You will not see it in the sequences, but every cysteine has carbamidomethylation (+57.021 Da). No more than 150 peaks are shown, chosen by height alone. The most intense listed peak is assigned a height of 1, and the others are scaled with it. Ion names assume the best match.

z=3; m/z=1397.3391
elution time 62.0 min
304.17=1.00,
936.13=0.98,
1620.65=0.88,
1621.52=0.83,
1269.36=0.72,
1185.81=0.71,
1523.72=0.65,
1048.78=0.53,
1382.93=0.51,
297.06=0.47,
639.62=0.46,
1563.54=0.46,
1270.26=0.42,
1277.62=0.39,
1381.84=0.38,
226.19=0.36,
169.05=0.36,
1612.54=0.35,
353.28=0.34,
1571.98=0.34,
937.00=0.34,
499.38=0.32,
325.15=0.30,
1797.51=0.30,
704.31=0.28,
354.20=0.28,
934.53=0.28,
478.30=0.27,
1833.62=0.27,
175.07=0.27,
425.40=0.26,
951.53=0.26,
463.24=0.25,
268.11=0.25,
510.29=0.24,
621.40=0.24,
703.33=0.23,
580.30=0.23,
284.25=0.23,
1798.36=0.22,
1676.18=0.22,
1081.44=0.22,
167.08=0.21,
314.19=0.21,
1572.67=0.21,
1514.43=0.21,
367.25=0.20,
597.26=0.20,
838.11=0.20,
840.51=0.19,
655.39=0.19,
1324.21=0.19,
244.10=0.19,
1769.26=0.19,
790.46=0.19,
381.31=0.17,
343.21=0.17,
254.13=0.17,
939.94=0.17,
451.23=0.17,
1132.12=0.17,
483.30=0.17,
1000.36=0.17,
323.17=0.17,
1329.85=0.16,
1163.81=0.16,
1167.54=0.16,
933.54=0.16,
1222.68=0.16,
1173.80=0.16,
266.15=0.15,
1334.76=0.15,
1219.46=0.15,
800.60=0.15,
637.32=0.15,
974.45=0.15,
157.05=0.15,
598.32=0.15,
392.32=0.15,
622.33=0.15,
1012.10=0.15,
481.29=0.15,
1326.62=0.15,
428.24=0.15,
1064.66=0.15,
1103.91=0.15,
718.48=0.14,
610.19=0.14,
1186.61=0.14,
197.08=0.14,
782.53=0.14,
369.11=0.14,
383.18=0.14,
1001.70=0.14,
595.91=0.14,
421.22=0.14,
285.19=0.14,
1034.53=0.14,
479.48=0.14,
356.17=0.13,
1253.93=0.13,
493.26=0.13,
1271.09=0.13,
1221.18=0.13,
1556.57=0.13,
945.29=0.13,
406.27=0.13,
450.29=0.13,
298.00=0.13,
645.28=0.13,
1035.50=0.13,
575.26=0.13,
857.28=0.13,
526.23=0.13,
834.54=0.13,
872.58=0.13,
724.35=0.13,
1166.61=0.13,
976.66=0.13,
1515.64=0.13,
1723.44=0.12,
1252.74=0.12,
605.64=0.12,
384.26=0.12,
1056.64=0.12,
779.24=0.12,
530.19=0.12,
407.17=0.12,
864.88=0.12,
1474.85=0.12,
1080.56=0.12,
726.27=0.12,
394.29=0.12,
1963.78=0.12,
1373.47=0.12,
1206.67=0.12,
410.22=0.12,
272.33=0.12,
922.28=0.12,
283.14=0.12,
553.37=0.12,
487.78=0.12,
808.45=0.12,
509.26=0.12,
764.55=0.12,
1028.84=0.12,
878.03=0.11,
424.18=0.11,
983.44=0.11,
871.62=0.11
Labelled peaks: 304.17 y2, 936.13 y16++, 1620.65 y28++, 1269.36 y22++, 639.62 y11++, 1277.62 y11, 1381.84 y24++, 226.19 b3-H2O, 1571.98 y27++, 175.07 y1, 951.53 b11, 580.30 b7-H2O, 655.39 b8, 244.10 b3, 933.54 b11-H2O, 637.32 b8-H2O, 974.45 y8, 157.05 b2 or y1-H2O, 428.24 b5, 645.28 y5-NH3, 575.26 y4, 1474.85 y25++, 410.22 b5-H2O, 509.26 b6-H2O
Assignment: GVSSPVAGPAQPPPWPQPAPWSQPAFYDSSEQIASRDER
Reliability: 90%
Modifications: none | Molecular formula: C188H273N51O59 | Calculated mass: 4188.9930 Da | Matched intensity: 25% | Backbone bonds with an ion: 14 of 38 | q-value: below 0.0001 | Source protein: Synaptopodin-2 (Synpo2, Q91YE8) | Residues: 627-665 | Taxon: Mus musculus | Measured neutral mass: 4188.995 Da | Residues whose order the peaks leave open: G1-S3, S4-P5, V6-G8, P9-Q11, P16-Q17, P18-Q23, P24-D28, S29-E31, Q32-S35, R36-D37

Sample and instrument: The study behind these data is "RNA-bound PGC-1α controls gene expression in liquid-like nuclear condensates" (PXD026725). Species of origin: Mus musculus. Cleavage enzyme: trypsin. Fragment m/z values are accurate only to about 0.5.